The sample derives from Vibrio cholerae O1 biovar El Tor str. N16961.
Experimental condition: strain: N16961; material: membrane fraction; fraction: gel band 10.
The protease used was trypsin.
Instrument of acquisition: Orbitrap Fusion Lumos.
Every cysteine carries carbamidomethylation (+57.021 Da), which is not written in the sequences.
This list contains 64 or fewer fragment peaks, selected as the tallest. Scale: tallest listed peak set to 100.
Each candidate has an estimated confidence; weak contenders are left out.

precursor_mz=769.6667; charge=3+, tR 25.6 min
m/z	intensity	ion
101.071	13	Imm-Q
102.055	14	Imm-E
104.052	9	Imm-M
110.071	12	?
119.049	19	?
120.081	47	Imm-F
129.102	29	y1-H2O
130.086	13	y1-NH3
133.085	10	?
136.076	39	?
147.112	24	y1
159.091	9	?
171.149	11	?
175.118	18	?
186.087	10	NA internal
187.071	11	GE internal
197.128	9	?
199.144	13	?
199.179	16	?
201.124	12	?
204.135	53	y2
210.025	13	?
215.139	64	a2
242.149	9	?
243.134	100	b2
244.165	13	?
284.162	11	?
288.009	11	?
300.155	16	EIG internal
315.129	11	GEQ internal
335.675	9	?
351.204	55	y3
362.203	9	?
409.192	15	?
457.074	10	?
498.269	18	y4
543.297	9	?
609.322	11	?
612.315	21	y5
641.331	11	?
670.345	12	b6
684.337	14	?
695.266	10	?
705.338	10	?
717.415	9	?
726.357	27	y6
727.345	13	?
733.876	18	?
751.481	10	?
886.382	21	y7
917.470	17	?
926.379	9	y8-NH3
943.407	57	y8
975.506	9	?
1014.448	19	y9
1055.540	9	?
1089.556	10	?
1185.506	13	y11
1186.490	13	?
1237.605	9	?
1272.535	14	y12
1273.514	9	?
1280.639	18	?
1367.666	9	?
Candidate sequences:
  LEIGEQM[Oxidation]M[Oxidation]ASGNAGCNNFFGK (99%)
Formula: C95H147N27O34S3 | Share of listed intensity explained: 58% | From protein: Heat shock protein HslJ (VC_1663, Q9KRH9) | Species: Vibrio cholerae